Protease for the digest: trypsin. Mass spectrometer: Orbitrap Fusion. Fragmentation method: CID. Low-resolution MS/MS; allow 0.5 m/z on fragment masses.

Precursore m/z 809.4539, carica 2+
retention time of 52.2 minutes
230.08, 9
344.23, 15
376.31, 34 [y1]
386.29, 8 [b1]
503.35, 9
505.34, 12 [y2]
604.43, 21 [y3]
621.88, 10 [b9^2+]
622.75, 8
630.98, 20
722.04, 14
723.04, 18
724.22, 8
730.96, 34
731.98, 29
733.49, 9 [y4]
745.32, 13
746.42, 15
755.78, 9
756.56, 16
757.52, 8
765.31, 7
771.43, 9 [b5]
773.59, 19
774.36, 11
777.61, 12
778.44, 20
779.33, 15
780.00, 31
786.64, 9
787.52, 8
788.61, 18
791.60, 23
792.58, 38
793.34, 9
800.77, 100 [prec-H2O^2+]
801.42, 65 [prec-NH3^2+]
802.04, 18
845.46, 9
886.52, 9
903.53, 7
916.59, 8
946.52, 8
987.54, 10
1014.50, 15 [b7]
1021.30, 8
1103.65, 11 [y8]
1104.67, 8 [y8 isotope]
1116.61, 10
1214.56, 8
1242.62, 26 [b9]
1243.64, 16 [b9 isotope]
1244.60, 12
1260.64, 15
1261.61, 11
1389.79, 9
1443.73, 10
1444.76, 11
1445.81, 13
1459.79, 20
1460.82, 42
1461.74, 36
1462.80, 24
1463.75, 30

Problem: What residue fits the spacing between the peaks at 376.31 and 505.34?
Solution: A gap of 129.03 fits glutamate (E), residue mass 129.04.

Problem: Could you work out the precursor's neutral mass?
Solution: It is 1616.893 Da, since (m/z − 1.00728) × 2 gives that value.

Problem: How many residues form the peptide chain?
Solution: Length: 10 residues.

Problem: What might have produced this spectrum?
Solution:
* (tmt)-REGAQNEVEK(tmt), firm, 99%

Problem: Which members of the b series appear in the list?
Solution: b1, b5, b7 and b9.

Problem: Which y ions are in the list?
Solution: y1, y2, y3, y4 and y8.